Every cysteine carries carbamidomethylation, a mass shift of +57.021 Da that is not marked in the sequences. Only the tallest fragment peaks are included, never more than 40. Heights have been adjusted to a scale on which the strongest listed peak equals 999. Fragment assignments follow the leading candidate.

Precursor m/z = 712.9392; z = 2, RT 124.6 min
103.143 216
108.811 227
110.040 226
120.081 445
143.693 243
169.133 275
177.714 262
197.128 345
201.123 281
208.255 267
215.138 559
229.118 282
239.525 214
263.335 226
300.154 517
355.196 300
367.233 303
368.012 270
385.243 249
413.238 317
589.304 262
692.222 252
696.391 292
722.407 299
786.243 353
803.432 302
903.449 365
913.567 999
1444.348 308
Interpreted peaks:
215.138 → a2
300.154 → b3
355.196 → int. VPSA
367.233 → int. GLVP
385.243 → a4
413.238 → b4
696.391 → b7
913.567 → y9
First choice: ELGLVPSAVLVVTK (prob. 90%)
Modifications: none
Chemical formula: C66H117N15O19
Calculated monoisotopic mass: 1423.8650 Da
Bonds covered: 4 of 13
Protein match: UBX domain protein 1 (ubxn1, A0A671WJR7)
Protein positions: 293-306
Protein's organism: Sparus aurata
Measured neutral mass: 1423.864 Da
Residues whose order the peaks leave open: E1-G3, P6-S7, A8-K14

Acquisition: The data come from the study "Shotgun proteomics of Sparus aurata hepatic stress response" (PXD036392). Sample species: Sparus aurata. Digestion protease: trypsin. Data acquired on Q Exactive.